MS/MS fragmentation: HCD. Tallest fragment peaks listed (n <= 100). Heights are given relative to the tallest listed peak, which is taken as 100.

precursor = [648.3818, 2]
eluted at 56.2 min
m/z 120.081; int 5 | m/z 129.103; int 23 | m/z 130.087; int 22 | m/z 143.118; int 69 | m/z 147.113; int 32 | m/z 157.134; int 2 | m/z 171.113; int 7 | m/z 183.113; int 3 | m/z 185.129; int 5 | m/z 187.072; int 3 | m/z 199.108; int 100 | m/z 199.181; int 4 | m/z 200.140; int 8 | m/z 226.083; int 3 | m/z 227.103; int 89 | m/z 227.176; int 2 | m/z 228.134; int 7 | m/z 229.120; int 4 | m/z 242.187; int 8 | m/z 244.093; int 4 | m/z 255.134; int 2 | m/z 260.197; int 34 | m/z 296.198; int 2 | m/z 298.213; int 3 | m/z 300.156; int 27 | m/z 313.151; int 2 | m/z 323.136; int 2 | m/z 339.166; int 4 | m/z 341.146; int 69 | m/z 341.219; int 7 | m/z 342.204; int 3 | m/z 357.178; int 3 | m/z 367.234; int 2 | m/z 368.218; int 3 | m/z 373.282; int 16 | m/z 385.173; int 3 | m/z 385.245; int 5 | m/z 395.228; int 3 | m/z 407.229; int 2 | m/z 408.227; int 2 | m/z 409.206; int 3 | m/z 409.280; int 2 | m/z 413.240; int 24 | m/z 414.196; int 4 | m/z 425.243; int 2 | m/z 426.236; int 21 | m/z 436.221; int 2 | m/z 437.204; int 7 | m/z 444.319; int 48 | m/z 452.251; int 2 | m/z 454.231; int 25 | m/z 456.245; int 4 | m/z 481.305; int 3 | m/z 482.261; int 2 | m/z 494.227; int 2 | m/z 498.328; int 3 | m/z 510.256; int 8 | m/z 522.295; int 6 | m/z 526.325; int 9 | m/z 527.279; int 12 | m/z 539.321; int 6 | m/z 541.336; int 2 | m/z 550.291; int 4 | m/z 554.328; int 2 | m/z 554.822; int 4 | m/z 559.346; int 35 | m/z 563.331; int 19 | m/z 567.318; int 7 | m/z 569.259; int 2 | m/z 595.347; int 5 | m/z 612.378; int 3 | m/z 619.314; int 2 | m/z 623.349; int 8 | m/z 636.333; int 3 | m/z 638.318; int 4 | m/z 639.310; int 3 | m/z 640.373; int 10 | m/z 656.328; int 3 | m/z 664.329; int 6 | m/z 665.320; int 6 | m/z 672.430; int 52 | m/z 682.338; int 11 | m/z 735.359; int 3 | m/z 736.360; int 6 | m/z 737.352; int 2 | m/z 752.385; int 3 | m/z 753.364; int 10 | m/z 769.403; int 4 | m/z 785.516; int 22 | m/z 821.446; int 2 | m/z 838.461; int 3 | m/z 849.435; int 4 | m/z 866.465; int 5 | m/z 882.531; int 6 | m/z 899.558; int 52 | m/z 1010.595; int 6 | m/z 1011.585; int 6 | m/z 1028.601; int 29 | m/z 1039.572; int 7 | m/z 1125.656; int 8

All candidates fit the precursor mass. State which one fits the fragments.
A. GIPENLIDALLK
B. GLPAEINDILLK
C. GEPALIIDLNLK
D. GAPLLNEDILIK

Select A (GIPENLIDALLK). Matched fragment ions of the b and y series: 12 for A, 7 for B, 3 for C and 3 for D.

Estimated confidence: firm
Interpreted peaks:
147.113 y1 +K
260.197 y2 +L
373.282 y3 +L
444.319 y4 +A
559.346 y5 +D
672.430 y6 +I
785.516 y7 +L
899.558 y8 +N
1028.601 y9 +E
1125.656 y10 +P
563.331 y10^2
171.113 b2 +GI
129.103 y1-H2O
130.087 y1-NH3
242.187 y2-H2O
541.336 y5-H2O
882.531 y8-NH3
1010.595 y9-H2O
554.328 y10-H2O^2
554.822 y10-NH3^2
494.227 b5-NH3
143.118 a2
157.134 internal AL-CO
185.129 internal AL
187.072 internal DA
199.108 internal PE-CO
199.181 internal LI-CO
200.140 internal NL-CO
226.083 internal EN-H2O
227.103 internal PE
227.176 internal LI
228.134 internal NL
229.120 internal ID
244.093 internal EN
298.213 internal ALL
300.156 internal IDA
323.136 internal PEN-H2O
339.166 internal ENL-H2O
341.146 internal PEN
341.219 internal NLI
342.204 internal LID
357.178 internal ENL
413.240 internal LIDA
454.231 internal IPEN
456.245 internal NLID
567.318 internal PENLI
682.338 internal PENLID